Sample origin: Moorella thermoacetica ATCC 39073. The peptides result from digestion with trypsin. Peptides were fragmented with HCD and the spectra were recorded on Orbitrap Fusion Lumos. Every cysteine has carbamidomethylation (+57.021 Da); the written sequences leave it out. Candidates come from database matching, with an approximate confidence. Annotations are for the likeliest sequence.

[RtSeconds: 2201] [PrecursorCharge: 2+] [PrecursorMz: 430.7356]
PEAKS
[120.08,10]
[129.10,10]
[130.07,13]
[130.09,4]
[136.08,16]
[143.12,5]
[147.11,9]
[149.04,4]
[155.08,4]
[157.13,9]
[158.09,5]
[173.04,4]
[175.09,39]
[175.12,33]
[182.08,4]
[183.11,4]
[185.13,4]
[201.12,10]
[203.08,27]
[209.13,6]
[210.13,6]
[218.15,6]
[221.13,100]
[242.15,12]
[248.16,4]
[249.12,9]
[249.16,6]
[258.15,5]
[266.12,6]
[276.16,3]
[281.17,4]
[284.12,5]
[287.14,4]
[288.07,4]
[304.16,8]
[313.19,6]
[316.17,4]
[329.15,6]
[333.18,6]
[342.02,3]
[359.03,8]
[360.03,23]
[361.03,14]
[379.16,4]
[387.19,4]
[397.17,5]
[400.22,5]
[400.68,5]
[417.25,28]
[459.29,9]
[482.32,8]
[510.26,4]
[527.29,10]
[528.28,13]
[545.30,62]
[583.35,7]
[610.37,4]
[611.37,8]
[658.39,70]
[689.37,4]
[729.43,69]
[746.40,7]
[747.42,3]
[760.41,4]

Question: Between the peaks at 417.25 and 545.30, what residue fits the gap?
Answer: The two peaks differ by 128.05; this matches glutamine (Q), residue mass 128.06.

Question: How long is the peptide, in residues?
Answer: Length: 7 residues.

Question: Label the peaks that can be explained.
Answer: y1 +R (175.12); y2 +E (304.16); y3 +L (417.25); y4 +Q (545.30); y5 +I (658.39); y6 +A (729.43); b2 +MA (203.08); b3 +I (316.17); y1-NH3 (158.09); y2-NH3 (287.14); y4-H2O (527.29); y4-NH3 (528.28); a2 (175.09); AI-CO internal (157.13); AI internal (185.13); IQ internal (242.15); AIQ internal (313.19)

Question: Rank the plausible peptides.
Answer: MAIQLER [confident]